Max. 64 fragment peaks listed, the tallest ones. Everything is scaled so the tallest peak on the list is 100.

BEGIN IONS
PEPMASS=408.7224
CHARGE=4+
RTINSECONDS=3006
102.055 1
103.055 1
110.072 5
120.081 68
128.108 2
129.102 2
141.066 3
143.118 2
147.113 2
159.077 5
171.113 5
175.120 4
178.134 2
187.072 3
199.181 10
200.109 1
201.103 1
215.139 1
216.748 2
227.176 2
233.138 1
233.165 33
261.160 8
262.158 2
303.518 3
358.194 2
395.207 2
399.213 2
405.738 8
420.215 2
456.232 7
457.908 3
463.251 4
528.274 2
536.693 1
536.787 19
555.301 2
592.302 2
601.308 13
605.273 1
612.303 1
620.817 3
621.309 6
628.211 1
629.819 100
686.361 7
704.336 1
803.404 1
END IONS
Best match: FLIGEFDRVVGHSR (99%)
Mods: none
Chemical formula: C74H114N22O20
Calculated mass: 1630.8580 Da
Share of listed intensity explained: 91%
Backbone bonds with an ion: 10 of 13
Neutral mass: 1630.860 Da
Residues whose order the peaks leave open: F1-L2, R8-V9, H12-S13
Matched peaks: 102.055 (Imm-E), 110.072 (Imm-H), 120.081 (Imm-F), 143.118 (int IG-CO), 159.077 (int GE-CO), 171.113 (int IG), 175.120 (y1+), 187.072 (int GE), 199.181 (int LI-CO), 200.109 (y3++), 227.176 (int LI), 233.165 (a2+), 261.160 (b2+), 358.194 (y9+++), 399.213 (y3+), 405.738 (y7++), 420.215 (y11+++), 456.232 (y4+), 457.908 (y12+++), 463.251 (y8++), 528.274 (y9-NH3++), 536.787 (y9++), 555.301 (y5+), 592.302 (y10-H2O++), 601.308 (y10++), 620.817 (y11-H2O++), 621.309 (y11-NH3++), 629.819 (y11++), 686.361 (y12++)

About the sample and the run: Species: Cohnella sp. Experimental condition: strain: 56 VKM B-36720; genome: JAZDQE000000000; material: culture supernatant (secretome); extract: in-gel tryptic digest. Proteolysis: trypsin. Mass spectrometer Q Exactive HF, fragmentation HCD.